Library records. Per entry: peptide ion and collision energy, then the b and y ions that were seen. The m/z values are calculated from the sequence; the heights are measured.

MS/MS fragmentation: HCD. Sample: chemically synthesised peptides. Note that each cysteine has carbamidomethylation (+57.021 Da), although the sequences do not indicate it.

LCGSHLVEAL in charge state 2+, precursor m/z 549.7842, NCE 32
• 132.102/100 y1
• 203.139/60 y2
• 274.122/29 b2
• 278.121/11 b5^2
• 331.143/2 b3
• 332.182/3 y3
• 334.663/31 b6^2
• 384.197/16 b7^2
• 448.718/35 b8^2
• 484.237/5 b9^2
• 555.234/85 b5
• 668.318/75 b6
• 681.393/4 y6
• 767.387/55 b7
• 825.446/17 y8
• 896.429/70 b8
• 967.467/38 b9
• 985.477/21 y9

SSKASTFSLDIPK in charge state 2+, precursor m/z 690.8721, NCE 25
• 147.113/4 y1
• 175.071/3 b2
• 244.166/100 y2
• 303.166/16 b3
• 357.250/25 y3
• 374.203/32 b4
• 461.235/11 b5
• 472.277/5 y4
• 512.751/3 b10^2
• 562.283/7 b6
• 569.293/1 b11^2
• 585.361/4 y5
• 603.840/47 y11^2
• 617.819/1 b12^2
• 647.356/10 y12^2
• 672.393/12 y6
• 709.352/6 b7
• 796.384/2 b8
• 819.461/13 y7
• 909.468/3 b9
• 920.509/14 y8
• 1007.541/37 y9
• 1024.495/23 b10
• 1078.578/39 y10
• 1137.579/31 b11
• 1206.673/2 y11

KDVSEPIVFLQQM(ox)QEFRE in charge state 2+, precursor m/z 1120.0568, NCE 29
• 244.129/22 b2
• 304.162/8 y2
• 343.198/31 b3
• 430.230/12 b4
• 451.230/19 y3
• 508.277/3 b9^2
• 559.272/100 b5
• 580.273/7 y4
• 656.325/8 b6
• 686.322/1 y10^2
• 708.331/10 y5
• 735.856/1 y11^2
• 769.409/27 b7
• 840.924/12 y13^2
• 855.367/9 y6
• 868.477/40 b8
• 983.425/16 y7
• 998.496/2 y16^2
• 1015.546/15 b9
• 1046.530/6 b17^2
• 1056.009/2 y17^2
• 1128.630/12 b10
• 1224.568/18 y9
• 1256.688/4 b11
• 1371.636/27 y10
• 1384.747/1 b12
• 1470.705/7 y11
• 1680.841/2 y13

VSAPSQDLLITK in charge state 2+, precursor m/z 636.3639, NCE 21
• 147.113/1 y1
• 187.108/6 b2
• 248.160/6 y2
• 258.145/4 b3
• 355.198/1 b4
• 361.245/3 y3
• 474.329/1 y4
• 507.795/100 y9^2
• 543.314/67 y10^2
• 586.830/7 y11^2
• 587.413/1 y5
• 685.315/1 b7
• 702.440/2 y6
• 798.399/1 b8
• 830.498/3 y7
• 911.483/1 b9
• 917.530/6 y8
• 1014.583/49 y9
• 1024.567/2 b10
• 1085.620/9 y10
• 1172.652/5 y11

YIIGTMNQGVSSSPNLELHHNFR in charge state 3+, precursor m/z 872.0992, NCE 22
• 175.119/4 y1
• 277.155/66 b2
• 390.239/16 b3
• 447.260/6 b4
• 548.308/8 b5
• 638.831/11 y10^2
• 679.348/5 b6
• 682.347/11 y11^2
• 710.348/7 y5
• 725.863/9 y12^2
• 769.379/37 y13^2
• 793.391/7 b7
• 818.913/12 y14^2
• 847.424/47 y15^2
• 911.453/7 y16^2
• 921.450/9 b8
• 968.475/53 y17^2
• 1033.995/38 y18^2
• 1084.519/22 y19^2
• 1113.029/100 y20^2
• 1169.572/76 y21^2
• 1220.589/7 b22^2

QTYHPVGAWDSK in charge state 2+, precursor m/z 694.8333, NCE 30
• 147.113/13 y1
• 230.114/9 b2
• 234.145/50 y2
• 349.172/10 y3
• 393.177/5 b3
• 498.749/9 y9^2
• 530.236/13 b4
• 535.251/10 y4
• 580.280/2 y10^2
• 606.288/4 y5
• 621.781/1 b11^2
• 627.289/3 b5
• 630.804/3 y11^2
• 663.310/17 y6
• 726.357/2 b6
• 762.378/6 y7
• 854.416/4 b8
• 859.431/100 y8
• 996.490/13 y9
• 1040.495/2 b9
• 1155.522/8 b10
• 1159.553/7 y10
• 1242.554/4 b11

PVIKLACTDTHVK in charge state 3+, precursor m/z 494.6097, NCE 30
• 147.113/85 y1
• 192.124/7 y3^2
• 197.128/46 b2
• 246.181/15 y2
• 383.240/7 y3
• 484.288/21 y4
• 499.771/8 b9^2
• 550.294/10 b10^2
• 586.808/38 y10^2
• 599.315/24 y5
• 618.824/28 b11^2
• 643.350/100 y11^2
• 668.358/10 b12^2
• 692.884/50 y12^2
• 700.362/25 y6
• 860.393/20 y7
• 931.430/26 y8
• 1044.514/28 y9

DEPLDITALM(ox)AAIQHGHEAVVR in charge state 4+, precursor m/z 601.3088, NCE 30
• 175.119/18 y1
• 245.077/35 b2
• 444.293/7 y4
• 452.741/16 y8^2
• 478.914/6 y13^3
• 516.609/19 y14^3
• 516.770/7 y9^2
• 540.288/31 y15^3
• 573.312/34 y10^2
• 573.970/9 y16^3
• 608.831/43 y11^2
• 644.349/100 y12^2
• 717.867/73 y13^2
• 720.053/42 y20^3
• 767.416/6 y7
• 774.409/28 y14^2
• 784.372/37 b7
• 809.928/30 y15^2
• 860.452/40 y16^2
• 904.475/8 y8
• 974.507/29 y18^2
• 1031.049/8 y19^2
• 1032.533/6 y9